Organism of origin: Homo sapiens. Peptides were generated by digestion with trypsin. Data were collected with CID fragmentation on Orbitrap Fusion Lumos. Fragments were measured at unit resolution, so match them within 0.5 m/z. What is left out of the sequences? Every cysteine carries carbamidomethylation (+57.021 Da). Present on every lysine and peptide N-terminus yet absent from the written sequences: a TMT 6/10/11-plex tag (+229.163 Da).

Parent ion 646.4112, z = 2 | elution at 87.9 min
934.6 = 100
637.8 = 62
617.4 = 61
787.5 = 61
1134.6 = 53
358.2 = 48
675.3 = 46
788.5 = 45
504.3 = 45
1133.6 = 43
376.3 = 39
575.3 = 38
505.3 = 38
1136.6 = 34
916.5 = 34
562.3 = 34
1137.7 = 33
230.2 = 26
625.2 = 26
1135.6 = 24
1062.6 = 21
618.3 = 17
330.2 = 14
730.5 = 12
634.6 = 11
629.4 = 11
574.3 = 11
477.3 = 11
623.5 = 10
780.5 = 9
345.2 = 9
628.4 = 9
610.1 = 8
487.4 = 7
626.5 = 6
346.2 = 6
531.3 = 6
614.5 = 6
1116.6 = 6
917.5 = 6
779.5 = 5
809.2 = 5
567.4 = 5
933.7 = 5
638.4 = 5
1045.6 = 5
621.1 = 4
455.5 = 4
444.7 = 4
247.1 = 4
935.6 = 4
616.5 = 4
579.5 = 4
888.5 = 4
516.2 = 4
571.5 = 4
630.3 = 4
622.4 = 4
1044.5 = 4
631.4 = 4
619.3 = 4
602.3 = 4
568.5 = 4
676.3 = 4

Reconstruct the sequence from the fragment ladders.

The precursor's neutral mass is 1290.808 Da, given m/z 646.4112 and charge 2+.

The y-ion series, read from the C-terminus, with a start of 19.018 (water plus a proton):
y1 376.3: +357.3 = K(+229.16)
y2 504.3: +128.0 = Q
y3 617.4: +113.1 = L/I
y4 730.5: +113.1 = L/I
y5 787.5: +57.0 = G
y6 934.6: +147.1 = F
Last y ion to MH+: 357.2 = Q with the terminal +229.16

With a proton (1.007) as the starting point, the b ladder from the N-terminus reads:
b1 358.2: +357.2 = Q with the terminal +229.16
b3 562.3: +204.1 = a gap that fits F + G, or G + M(+15.99) (order open)
b4 675.3: +113.0 = L/I
b6 916.5: +241.2 = a gap that fits L/I + Q (order open)
Remaining mass between the last b ion and MH+ - H2O: 357.3 = K(+229.16)

Match = QFGIIQK, mass (calc.) = 1290.807 Da. These steps cannot tell L from I.

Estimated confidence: high, 99%
Assignments: a1 330.2; b1 358.2; y1 376.3; a2 477.3; y2 504.3; b3 562.3; y3 617.4; y3 isotope 618.3; precursor-H2O²⁺ 637.8; b4 675.3; b4 isotope 676.3; y4 730.5; y5 787.5; b6 916.5; y6 934.6; y6 isotope 935.6